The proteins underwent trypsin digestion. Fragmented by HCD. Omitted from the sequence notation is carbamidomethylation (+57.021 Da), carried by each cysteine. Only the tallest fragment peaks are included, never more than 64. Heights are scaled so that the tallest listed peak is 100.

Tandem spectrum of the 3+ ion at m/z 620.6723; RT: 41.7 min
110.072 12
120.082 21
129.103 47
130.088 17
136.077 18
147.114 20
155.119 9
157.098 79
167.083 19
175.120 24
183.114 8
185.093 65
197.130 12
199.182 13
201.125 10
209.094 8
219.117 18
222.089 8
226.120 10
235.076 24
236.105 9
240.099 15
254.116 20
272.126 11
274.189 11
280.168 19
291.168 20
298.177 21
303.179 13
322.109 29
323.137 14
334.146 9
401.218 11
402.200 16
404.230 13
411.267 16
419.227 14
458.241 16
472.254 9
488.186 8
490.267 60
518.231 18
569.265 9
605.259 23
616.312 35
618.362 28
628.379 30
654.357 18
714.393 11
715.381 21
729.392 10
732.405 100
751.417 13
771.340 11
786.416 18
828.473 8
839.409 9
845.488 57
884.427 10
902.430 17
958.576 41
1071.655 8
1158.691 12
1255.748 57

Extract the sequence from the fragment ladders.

In neutral form, the 3+ precursor at m/z 620.6723 has a mass of 1858.995 Da.

In the y series, reading runs from the C-terminus and begins at water plus a proton (19.018):
y1 147.114: +128.096 = K
y3 291.168: +144.054 = perhaps G + S (order unknown)
y4 419.227: +128.059 = Q
y5 490.267: +71.040 = A
y6 618.362: +128.095 = K
y7 732.405: +114.043 = N
y8 845.488: +113.083 = L/I
y9 958.576: +113.088 = L/I
y10 1071.655: +113.079 = L/I
y11 1158.691: +87.036 = S
y12 1255.748: +97.057 = P
What is left from the last y ion to MH+: 604.25 = a gap of unknown composition

b series, reading in from the N-terminus, initial value a proton (1.007):
b2 185.093: +184.086 = perhaps P + S (order unknown)
b3 272.126: +87.033 = S
b(n) 605.259: +333.133 = perhaps F + W, or M(+15.99) + W (order unknown)
b(n) 902.430: +297.171 = a gap of unknown composition

So far the sequence reads (184.086 Da)S(333.133 Da)PSLLLNKAQ(144.054 Da)K, with masses in place of the unread parts. L stands for leucine or isoleucine, which have the same mass.

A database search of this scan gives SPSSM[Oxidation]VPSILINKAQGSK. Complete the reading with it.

The gap of 184.086 is SP, calculated 184.085.
The gap of 333.133 is SM[Oxidation]V, calculated 333.136.
The gap of 144.054 is GS, calculated 144.053.
The whole peptide comes to 1858.982 Da, against 1858.995 measured.

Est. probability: 99%
Annotated peaks: 147.11 -> y1+; 291.17 -> y3+; 419.23 -> y4+; 490.27 -> y5+; 618.36 -> y6+; 732.41 -> y7+; 845.49 -> y8+; 958.58 -> y9+; 1071.66 -> y10+; 1158.69 -> y11+; 1255.75 -> y12+; 628.38 -> y12++; 185.09 -> b2+; 272.13 -> b3+; 605.26 -> b6+; 902.43 -> b9+; 129.10 -> y1-H2O+; 130.09 -> y1-NH3+; 401.22 -> y4-H2O+; 402.20 -> y4-NH3+; 472.25 -> y5-H2O+; 714.39 -> y7-H2O+; 715.38 -> y7-NH3+; 167.08 -> b2-H2O+; 254.12 -> b3-H2O+; 488.19 -> b5-H2O+; 771.34 -> b8-H2O+; 884.43 -> b9-H2O+; 157.10 -> a2+; 183.11 -> SI-H2O internal; 197.13 -> VP internal; 201.13 -> SI internal; 235.08 -> SM[Oxidation] internal; 280.17 -> PSI-H2O internal; 298.18 -> PSI internal; 322.11 -> SSM[Oxidation] internal; 334.15 -> SM[Oxidation]V internal; 518.23 -> PSSM[Oxidation]V internal